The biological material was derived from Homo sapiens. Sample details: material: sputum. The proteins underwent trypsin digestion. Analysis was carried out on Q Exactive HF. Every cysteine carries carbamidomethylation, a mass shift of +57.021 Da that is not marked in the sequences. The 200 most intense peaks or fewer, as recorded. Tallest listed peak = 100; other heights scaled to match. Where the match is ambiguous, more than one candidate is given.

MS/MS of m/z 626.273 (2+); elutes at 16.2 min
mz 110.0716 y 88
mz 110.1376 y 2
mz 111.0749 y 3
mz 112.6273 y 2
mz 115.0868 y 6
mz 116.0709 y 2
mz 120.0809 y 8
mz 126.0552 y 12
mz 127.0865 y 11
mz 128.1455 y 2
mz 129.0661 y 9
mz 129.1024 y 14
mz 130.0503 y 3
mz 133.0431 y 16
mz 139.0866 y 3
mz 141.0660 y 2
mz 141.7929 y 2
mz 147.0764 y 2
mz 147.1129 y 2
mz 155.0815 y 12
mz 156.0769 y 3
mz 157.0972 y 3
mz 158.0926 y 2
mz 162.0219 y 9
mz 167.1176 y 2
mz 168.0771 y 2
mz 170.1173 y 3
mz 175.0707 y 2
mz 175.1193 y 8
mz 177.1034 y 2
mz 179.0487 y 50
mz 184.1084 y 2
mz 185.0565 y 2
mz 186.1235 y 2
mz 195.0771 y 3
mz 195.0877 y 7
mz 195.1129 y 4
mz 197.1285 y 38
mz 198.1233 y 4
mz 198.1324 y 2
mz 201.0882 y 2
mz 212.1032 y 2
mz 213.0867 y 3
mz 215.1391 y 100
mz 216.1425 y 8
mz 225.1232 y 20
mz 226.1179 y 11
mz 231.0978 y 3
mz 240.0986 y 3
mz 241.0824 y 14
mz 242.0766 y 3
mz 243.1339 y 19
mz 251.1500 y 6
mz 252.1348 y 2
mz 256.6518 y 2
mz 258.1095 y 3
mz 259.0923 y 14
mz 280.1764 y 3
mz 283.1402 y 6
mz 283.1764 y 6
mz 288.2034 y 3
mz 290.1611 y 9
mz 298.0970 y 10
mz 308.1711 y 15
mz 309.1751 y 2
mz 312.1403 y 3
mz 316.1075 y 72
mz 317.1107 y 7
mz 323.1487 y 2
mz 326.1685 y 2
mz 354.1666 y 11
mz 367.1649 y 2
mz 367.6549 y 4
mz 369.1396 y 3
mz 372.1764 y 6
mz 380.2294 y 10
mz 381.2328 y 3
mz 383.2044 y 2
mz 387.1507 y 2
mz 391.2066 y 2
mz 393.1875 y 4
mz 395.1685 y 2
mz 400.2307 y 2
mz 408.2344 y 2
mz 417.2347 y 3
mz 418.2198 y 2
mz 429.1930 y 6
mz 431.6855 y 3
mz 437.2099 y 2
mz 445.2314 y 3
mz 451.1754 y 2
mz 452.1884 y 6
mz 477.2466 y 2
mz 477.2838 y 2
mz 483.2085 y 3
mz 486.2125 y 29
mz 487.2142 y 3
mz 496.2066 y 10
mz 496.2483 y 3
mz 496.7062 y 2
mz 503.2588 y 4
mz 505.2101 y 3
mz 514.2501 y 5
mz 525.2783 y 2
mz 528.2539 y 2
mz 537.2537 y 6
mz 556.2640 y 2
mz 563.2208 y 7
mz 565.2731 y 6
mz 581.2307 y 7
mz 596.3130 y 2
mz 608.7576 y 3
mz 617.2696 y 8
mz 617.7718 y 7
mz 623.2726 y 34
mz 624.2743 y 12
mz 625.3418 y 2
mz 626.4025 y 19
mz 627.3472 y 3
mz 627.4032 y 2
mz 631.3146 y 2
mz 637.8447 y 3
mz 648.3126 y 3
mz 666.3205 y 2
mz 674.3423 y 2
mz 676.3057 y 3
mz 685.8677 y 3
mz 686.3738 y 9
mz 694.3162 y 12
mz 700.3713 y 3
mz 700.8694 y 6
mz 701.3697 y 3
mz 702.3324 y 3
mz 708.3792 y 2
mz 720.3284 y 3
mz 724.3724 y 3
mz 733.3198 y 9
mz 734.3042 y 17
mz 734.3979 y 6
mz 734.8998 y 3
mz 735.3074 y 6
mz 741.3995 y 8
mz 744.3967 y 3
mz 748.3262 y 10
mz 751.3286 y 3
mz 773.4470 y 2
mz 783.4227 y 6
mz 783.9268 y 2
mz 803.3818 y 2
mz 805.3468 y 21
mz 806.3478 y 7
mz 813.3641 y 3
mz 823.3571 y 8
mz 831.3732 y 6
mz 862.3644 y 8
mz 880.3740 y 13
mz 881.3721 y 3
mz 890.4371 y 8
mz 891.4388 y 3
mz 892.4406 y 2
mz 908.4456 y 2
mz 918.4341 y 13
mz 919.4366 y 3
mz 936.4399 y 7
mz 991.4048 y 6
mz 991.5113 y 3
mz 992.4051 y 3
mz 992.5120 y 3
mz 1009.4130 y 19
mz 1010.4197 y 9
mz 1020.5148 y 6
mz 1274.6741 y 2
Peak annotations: 179.0487 (y1 +C) | 316.1075 (y2 +H) | 429.1930 (y3 +I) | 486.2125 (y4 +G) | 623.2726 (y5 +H) | 312.1403 (y5++) | 751.3286 (y6 +Q) | 880.3740 (y7 +E) | 1009.4130 (y8 +E) | 505.2101 (y8++) | 243.1339 (b2 +EL) | 372.1764 (b3 +E) | 823.3571 (b7) | 936.4399 (b8 +I) | 537.2537 (b9++ +H) | 298.0970 (y2-H2O) | 734.3042 (y6-NH3) | 367.6549 (y6-NH3++) | 862.3644 (y7-H2O) | 431.6855 (y7-H2O++) | 991.4048 (y8-H2O) | 496.2066 (y8-H2O++) | 225.1232 (b2-H2O) | 354.1666 (b3-H2O) | 483.2085 (b4-H2O) | 748.3262 (b6-H2O) | 805.3468 (b7-H2O) | 918.4341 (b8-H2O) | 528.2539 (b9-H2O++) | 215.1391 (a2) | 908.4456 (a8) | 617.2696 (parent-H2O++) | 195.0877 (HG internal) | 231.0978 (EE-CO internal) | 240.0986 (EQ-H2O internal) | 241.0824 (EE-H2O internal) | 251.1500 (IH internal) | 258.1095 (EQ internal) | 259.0923 (EE internal) | 308.1711 (HGI internal) | 323.1487 (QHG internal) | 369.1396 (EEQ-H2O internal) | 387.1507 (EEQ internal) | 395.1685 (EQH internal) | 445.2314 (HGIH internal) | 452.1884 (EQHG internal) | 110.0716 (imm(H)) | 133.0431 (imm(C(cam))) | 111.0749 (imm(H) isotope) | 216.1425 (a2 isotope) | 309.1751 (HGI internal isotope) | 317.1107 (y2 isotope) | 487.2142 (y4 isotope) | 496.7062 (y8-H2O++ isotope) | 617.7718 (parent-H2O++ isotope) | 624.2743 (y5 isotope) | 735.3074 (y6-NH3 isotope) | 806.3478 (b7-H2O isotope) | 881.3721 (y7 isotope) | 919.4366 (b8-H2O isotope) | 992.4051 (y8-H2O isotope) | 1010.4197 (y8 isotope)
Suggested sequence: ELEEQHGIHC
Chance of being right: 99%
PTMs: only the fixed ones | Calculated monoisotopic mass: 1250.5350 Da | Bonds covered: 8 of 9 | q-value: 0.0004 | Protein match: Transaldolase (TALDO1, P37837) | Location: 155-164 | Taxon: Homo sapiens | Observed mass: 1250.531 Da | Stretches of unproven order: E1-L2